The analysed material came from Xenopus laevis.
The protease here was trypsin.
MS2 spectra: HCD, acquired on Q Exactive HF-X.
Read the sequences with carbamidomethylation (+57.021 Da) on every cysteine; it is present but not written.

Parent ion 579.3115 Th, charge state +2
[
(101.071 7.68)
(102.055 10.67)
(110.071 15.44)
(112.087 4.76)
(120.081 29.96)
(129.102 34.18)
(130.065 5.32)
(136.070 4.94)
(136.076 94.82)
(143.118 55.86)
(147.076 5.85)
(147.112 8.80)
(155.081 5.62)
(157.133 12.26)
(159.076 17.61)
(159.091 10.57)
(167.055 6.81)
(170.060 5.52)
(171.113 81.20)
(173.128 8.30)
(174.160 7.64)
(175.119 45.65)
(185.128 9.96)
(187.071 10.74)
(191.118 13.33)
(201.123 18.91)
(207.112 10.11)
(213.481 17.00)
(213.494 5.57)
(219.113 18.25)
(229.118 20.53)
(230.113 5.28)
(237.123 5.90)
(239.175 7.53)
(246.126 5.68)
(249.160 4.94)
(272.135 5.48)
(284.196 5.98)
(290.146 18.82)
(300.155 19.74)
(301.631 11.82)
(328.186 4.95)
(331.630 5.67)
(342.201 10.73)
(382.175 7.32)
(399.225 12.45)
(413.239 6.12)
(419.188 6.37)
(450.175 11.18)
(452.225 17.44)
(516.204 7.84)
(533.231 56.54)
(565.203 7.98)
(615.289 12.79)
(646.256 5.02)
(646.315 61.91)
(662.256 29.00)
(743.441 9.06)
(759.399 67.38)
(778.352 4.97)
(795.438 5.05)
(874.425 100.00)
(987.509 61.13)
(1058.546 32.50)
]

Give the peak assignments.
y7: 874.425
b2: 171.113
y6: 759.399
y5: 646.315
y8: 987.509
y4: 533.231
a2: 143.118
y1: 175.119
y9: 1058.546
internal LD: 229.118
internal ALD: 300.155
internal LD-CO: 201.123
y2: 290.146
b4: 399.225
internal AL-CO: 157.133
internal LDL: 342.201
Imm-E: 102.055
internal AL: 185.128
y4-NH3: 516.204
y3: 419.188
internal ALDL: 413.239
b3: 284.196
y2-H2O: 272.135
Imm-R-NH3: 112.087

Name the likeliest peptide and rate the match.
VALDLINEDR (firm, 99%)

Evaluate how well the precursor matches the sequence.
The computed m/z is 579.3117; the error is therefore -0.3 ppm.

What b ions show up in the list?
b2, b3 and b4.

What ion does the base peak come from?
The peak at m/z 874.425 is assigned to y7, which represents the last 7 residues (DLINEDR), charge 1+.

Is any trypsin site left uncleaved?
Zero.